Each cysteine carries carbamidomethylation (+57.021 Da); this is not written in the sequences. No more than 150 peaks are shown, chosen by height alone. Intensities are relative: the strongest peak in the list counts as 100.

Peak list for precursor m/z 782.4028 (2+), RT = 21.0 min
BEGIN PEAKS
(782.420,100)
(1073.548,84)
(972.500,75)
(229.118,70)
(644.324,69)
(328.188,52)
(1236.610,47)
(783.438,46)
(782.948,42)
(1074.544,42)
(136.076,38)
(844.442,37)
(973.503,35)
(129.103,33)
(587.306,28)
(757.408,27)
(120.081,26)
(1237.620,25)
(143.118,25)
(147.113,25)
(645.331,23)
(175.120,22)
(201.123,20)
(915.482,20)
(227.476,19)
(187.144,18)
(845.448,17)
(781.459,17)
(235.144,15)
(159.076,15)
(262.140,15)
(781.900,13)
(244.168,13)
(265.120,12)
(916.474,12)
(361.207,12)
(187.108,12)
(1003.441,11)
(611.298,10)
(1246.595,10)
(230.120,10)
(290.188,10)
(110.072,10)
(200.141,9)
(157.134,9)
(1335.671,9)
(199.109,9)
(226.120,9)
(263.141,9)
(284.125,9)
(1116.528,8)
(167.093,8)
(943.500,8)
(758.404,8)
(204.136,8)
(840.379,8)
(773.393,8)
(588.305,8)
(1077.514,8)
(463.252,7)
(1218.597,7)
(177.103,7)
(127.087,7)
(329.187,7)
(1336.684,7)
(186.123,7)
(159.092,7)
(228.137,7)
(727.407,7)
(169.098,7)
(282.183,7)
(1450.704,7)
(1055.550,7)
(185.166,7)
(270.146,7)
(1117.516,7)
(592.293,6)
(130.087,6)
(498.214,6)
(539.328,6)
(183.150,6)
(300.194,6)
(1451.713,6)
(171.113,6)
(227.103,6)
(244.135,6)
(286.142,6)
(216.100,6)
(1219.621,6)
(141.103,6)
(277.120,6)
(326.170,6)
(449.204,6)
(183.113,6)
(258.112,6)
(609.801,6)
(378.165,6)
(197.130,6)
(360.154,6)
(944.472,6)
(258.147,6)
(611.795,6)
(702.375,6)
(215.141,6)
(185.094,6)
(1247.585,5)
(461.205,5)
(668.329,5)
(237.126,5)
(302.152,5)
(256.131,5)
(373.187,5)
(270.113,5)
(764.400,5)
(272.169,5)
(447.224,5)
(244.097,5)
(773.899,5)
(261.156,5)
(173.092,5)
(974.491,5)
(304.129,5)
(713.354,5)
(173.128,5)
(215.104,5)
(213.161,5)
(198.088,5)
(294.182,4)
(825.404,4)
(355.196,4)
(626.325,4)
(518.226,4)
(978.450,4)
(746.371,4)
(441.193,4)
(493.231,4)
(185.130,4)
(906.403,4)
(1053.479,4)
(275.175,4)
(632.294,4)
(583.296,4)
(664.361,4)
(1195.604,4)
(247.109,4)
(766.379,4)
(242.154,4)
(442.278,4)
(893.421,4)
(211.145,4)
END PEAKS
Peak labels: [(129.103, "y_1-H2O"), (130.087, "y_1-NH3"), (136.076, "imm. Y"), (143.118, "int LG-CO"), (147.113, "y_1"), (159.076, "int TG"), (171.113, "int LG"), (187.108, "int DV-CO"), (199.109, "int PE-CO"), (201.123, "a_2"), (215.104, "int DV"), (227.103, "int PE"), (229.118, "b_2"), (230.120, "b_2 isotope"), (235.144, "int VY-CO"), (247.109, "int YT-H2O"), (258.147, "int SLG"), (262.140, "y_2"), (263.141, "int VY"), (265.120, "int YT"), (284.125, "int GPE"), (300.194, "a_3"), (326.170, "int PEV"), (328.188, "b_3"), (329.187, "b_3 isotope"), (355.196, "int SLGP"), (361.207, "y_3"), (378.165, "int DVY"), (587.306, "y_5"), (588.305, "y_5 isotope"), (592.293, "b_5"), (609.801, "y_12-H2O++"), (644.324, "y_6"), (645.331, "y_6 isotope"), (757.408, "y_7"), (758.404, "y_7 isotope"), (773.393, "prec-H2O++"), (773.899, "prec-H2O++ isotope"), (844.442, "y_8"), (845.448, "y_8 isotope"), (915.482, "y_9"), (972.500, "y_10"), (973.503, "y_10 isotope"), (1073.548, "y_11"), (1074.544, "y_11 isotope"), (1218.597, "y_12-H2O"), (1236.610, "y_12"), (1237.620, "y_12 isotope"), (1335.671, "y_13"), (1336.684, "y_13 isotope"), (1450.704, "y_14"), (1451.713, "y_14 isotope")]
Top candidate: IDVYTGASLGPEVDK (very high, 99%)
Elemental formula: C69H110N16O25
Theoretical neutral mass: 1562.7828 Da
Mass error: +5.3 ppm
Intensity explained: 55%
Bond coverage: 13 of 14
Observed mass: 1562.791 Da
Order taken from the database: P11-E12

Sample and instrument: The digest was prepared with trypsin. Which instrument and fragmentation? Q Exactive HF and HCD.